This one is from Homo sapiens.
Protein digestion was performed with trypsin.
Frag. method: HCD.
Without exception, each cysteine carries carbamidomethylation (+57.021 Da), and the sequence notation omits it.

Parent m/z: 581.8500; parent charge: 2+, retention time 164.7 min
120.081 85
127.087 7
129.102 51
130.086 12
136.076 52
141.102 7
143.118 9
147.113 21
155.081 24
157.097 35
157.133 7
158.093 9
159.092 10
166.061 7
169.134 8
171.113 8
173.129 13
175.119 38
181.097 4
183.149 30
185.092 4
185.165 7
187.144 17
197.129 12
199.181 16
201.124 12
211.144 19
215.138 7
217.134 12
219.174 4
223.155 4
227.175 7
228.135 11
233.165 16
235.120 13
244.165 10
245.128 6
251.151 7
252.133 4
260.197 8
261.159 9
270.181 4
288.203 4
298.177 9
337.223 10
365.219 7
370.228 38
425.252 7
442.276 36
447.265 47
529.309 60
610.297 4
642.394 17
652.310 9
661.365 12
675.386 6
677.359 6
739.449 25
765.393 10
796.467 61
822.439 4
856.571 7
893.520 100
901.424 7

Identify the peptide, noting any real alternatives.
[Carbamyl]-LIPGPLSPVAR (0.99)

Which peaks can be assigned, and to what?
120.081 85 unknown
127.087 7 internal-PG-CO
129.102 51 a(1)
130.086 12 unknown
136.076 52 unknown
141.102 7 unknown
143.118 9 internal-VA-CO
147.113 21 unknown
155.081 24 internal-PG
157.097 35 b(1)
157.133 7 unknown
158.093 9 y(1)-NH3
159.092 10 unknown
166.061 7 unknown
169.134 8 internal-PV-CO
171.113 8 internal-VA
173.129 13 internal-LS-CO
175.119 38 y(1)
181.097 4 unknown
183.149 30 internal-IP-CO
185.092 4 internal-SP
185.165 7 unknown
187.144 17 unknown
197.129 12 internal-PV
199.181 16 unknown
201.124 12 internal-LS
211.144 19 internal-IP
215.138 7 unknown
217.134 12 unknown
219.174 4 unknown
223.155 4 unknown
227.175 7 unknown
228.135 11 unknown
233.165 16 unknown
235.120 13 unknown
244.165 10 unknown
245.128 6 unknown
251.151 7 unknown
252.133 4 internal-PGP
260.197 8 unknown
261.159 9 unknown
270.181 4 b(2)
288.203 4 unknown
298.177 9 internal-PLS
337.223 10 unknown
365.219 7 internal-IPGP
370.228 38 y(7) 2+
425.252 7 y(4)-NH3
442.276 36 y(4)
447.265 47 y(9) 2+
529.309 60 y(5)
610.297 4 unknown
642.394 17 y(6)
652.310 9 unknown
661.365 12 unknown
675.386 6 unknown
677.359 6 unknown
739.449 25 y(7)
765.393 10 unknown
796.467 61 y(8)
822.439 4 unknown
856.571 7 unknown
893.520 100 y(9)
901.424 7 unknown